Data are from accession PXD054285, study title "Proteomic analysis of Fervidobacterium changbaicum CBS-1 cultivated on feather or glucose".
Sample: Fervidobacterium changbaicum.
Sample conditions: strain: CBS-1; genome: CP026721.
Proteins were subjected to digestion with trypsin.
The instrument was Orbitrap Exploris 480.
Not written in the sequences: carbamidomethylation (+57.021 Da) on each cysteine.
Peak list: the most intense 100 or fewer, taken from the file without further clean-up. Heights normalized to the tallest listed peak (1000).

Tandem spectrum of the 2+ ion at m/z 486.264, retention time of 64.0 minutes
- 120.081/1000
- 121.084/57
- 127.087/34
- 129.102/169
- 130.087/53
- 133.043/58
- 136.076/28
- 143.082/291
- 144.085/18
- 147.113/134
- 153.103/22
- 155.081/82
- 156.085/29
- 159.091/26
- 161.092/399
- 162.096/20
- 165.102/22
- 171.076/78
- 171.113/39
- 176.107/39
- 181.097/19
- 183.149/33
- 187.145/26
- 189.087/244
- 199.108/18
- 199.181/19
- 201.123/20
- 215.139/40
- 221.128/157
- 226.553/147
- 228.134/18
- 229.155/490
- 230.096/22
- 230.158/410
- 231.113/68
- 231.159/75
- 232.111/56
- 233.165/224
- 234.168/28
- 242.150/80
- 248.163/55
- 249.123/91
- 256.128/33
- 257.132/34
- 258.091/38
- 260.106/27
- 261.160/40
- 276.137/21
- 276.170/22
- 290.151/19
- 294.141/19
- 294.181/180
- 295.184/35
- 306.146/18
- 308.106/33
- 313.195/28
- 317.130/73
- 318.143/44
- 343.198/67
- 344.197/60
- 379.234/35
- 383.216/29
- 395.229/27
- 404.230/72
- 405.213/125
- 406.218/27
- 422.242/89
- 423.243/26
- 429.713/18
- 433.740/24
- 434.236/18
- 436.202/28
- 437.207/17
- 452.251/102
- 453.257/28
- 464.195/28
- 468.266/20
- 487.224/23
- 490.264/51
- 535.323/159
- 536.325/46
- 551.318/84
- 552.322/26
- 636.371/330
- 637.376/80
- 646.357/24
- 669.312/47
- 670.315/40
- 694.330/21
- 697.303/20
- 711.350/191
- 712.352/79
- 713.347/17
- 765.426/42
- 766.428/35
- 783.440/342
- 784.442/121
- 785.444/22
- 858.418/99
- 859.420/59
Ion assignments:
m/z 147.113: y1
m/z 294.181: y2
m/z 422.242: y3
m/z 535.323: y4
m/z 636.371: y5
m/z 783.440: y6
m/z 189.087: b2
m/z 129.102: y1-H2O
m/z 130.087: y1-NH3
m/z 276.170: y2-H2O
m/z 404.230: y3-H2O
m/z 405.213: y3-NH3
m/z 765.426: y6-H2O
m/z 383.216: y6-H2O 2+
m/z 433.740: y7-H2O 2+
m/z 434.236: y7-NH3 2+
m/z 171.076: b2-H2O
m/z 318.143: b3-H2O
m/z 161.092: a2
m/z 187.145: TL-CO internal
m/z 215.139: TL internal
m/z 221.128: TF-CO internal
m/z 231.113: TF-H2O internal
m/z 242.150: LQ internal
m/z 249.123: TF internal
m/z 343.198: TLQ internal
m/z 490.264: FTLQ internal
m/z 120.081: imm. F
m/z 121.084: imm. F iso1
m/z 162.096: a2 iso1
m/z 295.184: y2 iso1
m/z 406.218: y3-NH3 iso1
m/z 423.243: y3 iso1
m/z 536.325: y4 iso1
m/z 637.376: y5 iso1
m/z 766.428: y6-H2O iso1
m/z 784.442: y6 iso1
m/z 785.444: y6 iso2
Call: STFTLQFK, probability 99%
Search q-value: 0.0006; From protein: Peptidase S8 (CBS1_04240, A0ABX5QRB4); Protein positions: 574-581; Species: Fervidobacterium changbaicum; Neutral mass: 970.513 Da; Order not fixed by the main ion series: S1-T2